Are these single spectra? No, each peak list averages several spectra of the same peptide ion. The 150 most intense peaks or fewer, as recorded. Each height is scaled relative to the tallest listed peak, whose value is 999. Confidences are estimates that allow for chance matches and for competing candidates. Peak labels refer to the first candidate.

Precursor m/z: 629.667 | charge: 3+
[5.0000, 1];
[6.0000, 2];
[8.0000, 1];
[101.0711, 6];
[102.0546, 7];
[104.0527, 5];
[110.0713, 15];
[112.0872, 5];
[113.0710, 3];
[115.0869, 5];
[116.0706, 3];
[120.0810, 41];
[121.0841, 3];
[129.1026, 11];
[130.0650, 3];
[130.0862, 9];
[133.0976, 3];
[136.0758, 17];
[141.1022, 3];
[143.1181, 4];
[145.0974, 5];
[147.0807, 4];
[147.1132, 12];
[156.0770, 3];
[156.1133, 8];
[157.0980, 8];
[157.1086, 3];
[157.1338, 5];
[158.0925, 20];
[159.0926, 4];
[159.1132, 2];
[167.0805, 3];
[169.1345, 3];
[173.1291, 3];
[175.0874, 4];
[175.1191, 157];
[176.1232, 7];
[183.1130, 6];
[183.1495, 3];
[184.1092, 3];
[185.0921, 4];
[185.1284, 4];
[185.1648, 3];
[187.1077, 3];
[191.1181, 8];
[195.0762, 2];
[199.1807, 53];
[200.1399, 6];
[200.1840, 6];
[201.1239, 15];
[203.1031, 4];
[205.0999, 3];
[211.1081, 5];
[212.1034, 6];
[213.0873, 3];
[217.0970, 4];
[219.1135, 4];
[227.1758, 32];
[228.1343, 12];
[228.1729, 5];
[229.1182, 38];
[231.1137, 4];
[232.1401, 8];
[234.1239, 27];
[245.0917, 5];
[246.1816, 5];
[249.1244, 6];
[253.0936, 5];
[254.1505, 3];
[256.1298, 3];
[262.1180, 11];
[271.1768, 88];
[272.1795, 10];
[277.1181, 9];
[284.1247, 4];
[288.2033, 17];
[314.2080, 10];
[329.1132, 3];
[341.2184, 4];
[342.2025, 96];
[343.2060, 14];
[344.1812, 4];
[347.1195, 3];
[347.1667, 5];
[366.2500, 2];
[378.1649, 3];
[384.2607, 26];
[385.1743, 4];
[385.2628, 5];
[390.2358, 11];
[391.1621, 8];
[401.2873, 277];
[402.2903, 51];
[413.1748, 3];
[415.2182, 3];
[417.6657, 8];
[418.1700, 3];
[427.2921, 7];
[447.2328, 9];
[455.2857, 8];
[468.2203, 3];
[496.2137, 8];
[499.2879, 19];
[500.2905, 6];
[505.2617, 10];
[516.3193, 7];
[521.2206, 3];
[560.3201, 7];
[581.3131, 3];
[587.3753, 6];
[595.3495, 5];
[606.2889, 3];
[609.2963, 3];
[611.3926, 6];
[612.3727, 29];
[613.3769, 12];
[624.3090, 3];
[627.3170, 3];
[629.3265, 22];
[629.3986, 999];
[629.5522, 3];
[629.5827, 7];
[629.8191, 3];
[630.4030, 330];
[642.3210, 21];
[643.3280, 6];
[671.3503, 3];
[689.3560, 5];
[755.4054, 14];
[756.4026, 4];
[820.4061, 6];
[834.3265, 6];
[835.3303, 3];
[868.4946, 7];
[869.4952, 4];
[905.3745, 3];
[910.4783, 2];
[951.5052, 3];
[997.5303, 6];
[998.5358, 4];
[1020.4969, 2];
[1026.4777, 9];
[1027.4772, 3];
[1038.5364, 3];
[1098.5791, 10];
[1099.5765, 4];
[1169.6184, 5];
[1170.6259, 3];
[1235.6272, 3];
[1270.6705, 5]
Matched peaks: 147.1132 -> y1, 246.1816 -> y2, 390.2358 -> y4, 505.2617 -> y5, 642.3210 -> y6, 755.4054 -> y7, 868.4946 -> y8, 997.5303 -> y9, 1098.5791 -> y10, 1169.6184 -> y11, 1270.6705 -> y12, 227.1758 -> b2, 341.2184 -> b3, 129.1026 -> y1-18, 130.0862 -> y1-17, 228.1729 -> y2-18, 187.1077 -> y4-17(2+), 624.3090 -> y6-18, 627.3170 -> y12-17(2+), 199.1807 -> a2, 102.0546 -> Imm-E, 110.0713 -> Imm-H, 120.0810 -> Imm-F, 121.0841 -> Imm-F M+1, 200.1840 -> a2 M+1, 643.3280 -> y6 M+1, 756.4026 -> y7 M+1, 869.4952 -> y8 M+1, 998.5358 -> y9 M+1, 1099.5765 -> y10 M+1, 1170.6259 -> y11 M+1
Peptide matches:
1) ILNFETATELLHDSGVK	0.99
Mods: none; Calculated mass: 1885.9785 Da; Bond coverage: 13 of 16; Protein match: PEP-dependent dihydroxyacetone kinase, dihydroxyacetone-binding subunit DhaK (dhaK, P76015); Protein positions: 110-126

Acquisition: Sample origin: Escherichia coli. Fragmented by HCD.